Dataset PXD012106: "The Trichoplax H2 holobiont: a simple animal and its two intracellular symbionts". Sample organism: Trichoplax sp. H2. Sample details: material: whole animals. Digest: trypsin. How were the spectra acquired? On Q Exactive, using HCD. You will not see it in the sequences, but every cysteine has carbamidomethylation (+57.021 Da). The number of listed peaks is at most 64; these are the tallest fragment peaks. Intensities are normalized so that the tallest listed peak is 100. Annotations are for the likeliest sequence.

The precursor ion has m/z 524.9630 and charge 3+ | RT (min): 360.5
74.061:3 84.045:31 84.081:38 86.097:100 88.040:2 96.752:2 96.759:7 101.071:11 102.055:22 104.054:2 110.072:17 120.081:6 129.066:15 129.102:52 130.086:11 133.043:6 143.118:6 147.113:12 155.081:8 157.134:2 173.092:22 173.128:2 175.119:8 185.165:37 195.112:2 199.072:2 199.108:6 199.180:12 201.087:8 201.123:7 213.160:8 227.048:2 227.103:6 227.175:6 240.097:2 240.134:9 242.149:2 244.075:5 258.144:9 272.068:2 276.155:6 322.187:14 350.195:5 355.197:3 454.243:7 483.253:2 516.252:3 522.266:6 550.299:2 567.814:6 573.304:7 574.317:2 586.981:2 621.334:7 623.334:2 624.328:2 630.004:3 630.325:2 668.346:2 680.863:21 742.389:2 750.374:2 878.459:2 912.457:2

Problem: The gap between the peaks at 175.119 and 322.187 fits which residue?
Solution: The distance between the peaks is 147.068, which fits the residue mass of phenylalanine (F), 147.068.

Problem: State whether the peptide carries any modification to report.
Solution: No.

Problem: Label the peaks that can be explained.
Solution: 175.119 y1 +R, 322.187 y2 +F, 522.266 y4 +AE, 621.334 y5 +V, 750.374 y6 +E, 878.459 y7 +K, 567.814 y9^2 +KQ, 680.863 y11^2 +PE, 454.243 y11^3, 213.160 b2 +LV, 623.334 y10-18^2, 185.165 a2, 355.197 internal PEK, 483.253 internal PEKQ, 84.045 imm(E-18), 84.081 imm(K-17), 86.097 imm(L/I), 101.071 imm(Q), 102.055 imm(E), 120.081 imm(F)

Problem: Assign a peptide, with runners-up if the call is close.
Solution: LVPEKQKEVAEFR 0.99